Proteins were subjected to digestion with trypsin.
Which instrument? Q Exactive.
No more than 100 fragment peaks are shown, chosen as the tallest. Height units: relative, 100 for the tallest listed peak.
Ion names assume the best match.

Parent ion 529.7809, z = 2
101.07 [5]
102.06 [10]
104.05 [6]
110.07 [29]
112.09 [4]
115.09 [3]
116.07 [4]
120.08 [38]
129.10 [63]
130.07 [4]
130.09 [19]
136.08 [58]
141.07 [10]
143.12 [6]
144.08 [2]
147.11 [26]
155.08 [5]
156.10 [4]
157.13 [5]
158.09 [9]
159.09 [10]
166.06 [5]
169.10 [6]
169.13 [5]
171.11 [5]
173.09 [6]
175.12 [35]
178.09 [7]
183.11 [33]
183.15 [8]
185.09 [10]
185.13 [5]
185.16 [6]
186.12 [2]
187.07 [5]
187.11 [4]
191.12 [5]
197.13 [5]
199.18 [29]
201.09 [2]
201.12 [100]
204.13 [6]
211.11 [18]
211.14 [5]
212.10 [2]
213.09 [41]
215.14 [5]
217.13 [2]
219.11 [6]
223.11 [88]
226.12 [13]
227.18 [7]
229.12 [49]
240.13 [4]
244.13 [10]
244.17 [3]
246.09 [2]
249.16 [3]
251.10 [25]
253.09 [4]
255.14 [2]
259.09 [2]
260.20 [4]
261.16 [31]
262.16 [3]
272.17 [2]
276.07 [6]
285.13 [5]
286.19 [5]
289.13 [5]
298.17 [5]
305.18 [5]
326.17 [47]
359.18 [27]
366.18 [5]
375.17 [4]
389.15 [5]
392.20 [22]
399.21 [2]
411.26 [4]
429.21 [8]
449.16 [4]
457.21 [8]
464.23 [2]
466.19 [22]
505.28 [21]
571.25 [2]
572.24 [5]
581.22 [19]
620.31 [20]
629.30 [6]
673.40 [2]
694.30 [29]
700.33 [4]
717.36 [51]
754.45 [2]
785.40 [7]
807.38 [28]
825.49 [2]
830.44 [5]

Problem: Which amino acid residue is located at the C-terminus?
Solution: Residue: lysine (K).

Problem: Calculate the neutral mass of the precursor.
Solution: The m/z less the proton mass (1.00728), all multiplied by 2, is 1057.547 Da.

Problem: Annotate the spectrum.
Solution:
- y1, 147.11
- y2, 261.16
- y3, 392.20
- y4, 505.28
- y5, 620.31
- y6, 717.36
- y6++, 359.18
- y7, 830.44
- b2, 229.12
- y1-H2O, 129.10
- y1-NH3, 130.09
- y2-NH3, 244.13
- y3-NH3, 375.17
- y6-NH3, 700.33
- b2-H2O, 211.11
- a1, 102.06
- a2, 201.12
- internal LPD, 326.17
- internal PDIM, 457.21
- internal PDIMN, 571.25
- immonium M, 104.05

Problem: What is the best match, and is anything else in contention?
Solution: EVLPDIMNK
Estimated confidence: confident, 99%

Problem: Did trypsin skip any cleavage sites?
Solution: Missed cleavages: none.

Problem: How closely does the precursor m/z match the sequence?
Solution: Expected m/z 529.7812; deviation -0.5 ppm.